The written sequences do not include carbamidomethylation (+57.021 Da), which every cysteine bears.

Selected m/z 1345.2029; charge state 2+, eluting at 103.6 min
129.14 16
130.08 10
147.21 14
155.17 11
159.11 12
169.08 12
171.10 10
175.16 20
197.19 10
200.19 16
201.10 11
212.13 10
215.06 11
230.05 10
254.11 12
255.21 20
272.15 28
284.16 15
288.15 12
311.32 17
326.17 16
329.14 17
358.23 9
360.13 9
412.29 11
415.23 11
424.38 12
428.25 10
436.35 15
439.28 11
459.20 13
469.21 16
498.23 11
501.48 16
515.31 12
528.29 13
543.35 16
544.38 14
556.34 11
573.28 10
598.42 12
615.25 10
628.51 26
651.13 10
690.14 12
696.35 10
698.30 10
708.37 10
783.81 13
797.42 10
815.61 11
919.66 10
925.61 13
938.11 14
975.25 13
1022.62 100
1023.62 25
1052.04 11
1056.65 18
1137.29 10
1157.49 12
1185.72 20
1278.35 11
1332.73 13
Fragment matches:
y1+	175.16
y2+	272.15
y4+	428.25
y5+	515.31
y6+	628.51
y9+	925.61
y10+	1022.62
y11+	1185.72
y12+	1332.73
y18++	938.11
b2+	129.14
b3+	230.05
b4+	329.14
b6+	543.35
b10+	815.61
b13+	1056.65
y2-NH3+	255.21
b3-H2O+	212.13
b4-H2O+	311.32
b5-H2O+	424.38
b10-H2O+	797.42
y10+ isotope	1023.62
Call: GATVLTGGSAPSGPGFFYPPTVLSGVPR
Estimated confidence: 99%
Chemical formula: C124H189N31O36
Calculated mass: 2688.3912 Da
Matched intensity: 47%
Precursor neutral mass: 2688.391 Da
Stretches of unproven order: G1-A2, L5-T6, G7-A10, P11-G13, P14-F16, P20-V22, G25-V26

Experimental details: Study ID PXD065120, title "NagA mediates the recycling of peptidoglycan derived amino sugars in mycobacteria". This one is from Mycolicibacterium smegmatis. Sample details: material: whole cells; medium: Middlebrook 7H9; time: mid-exponential phase (OD600 0.8); genotype: wild type. The sample was digested using trypsin. The data come from Orbitrap Fusion. Fragment tolerance: 0.5 m/z.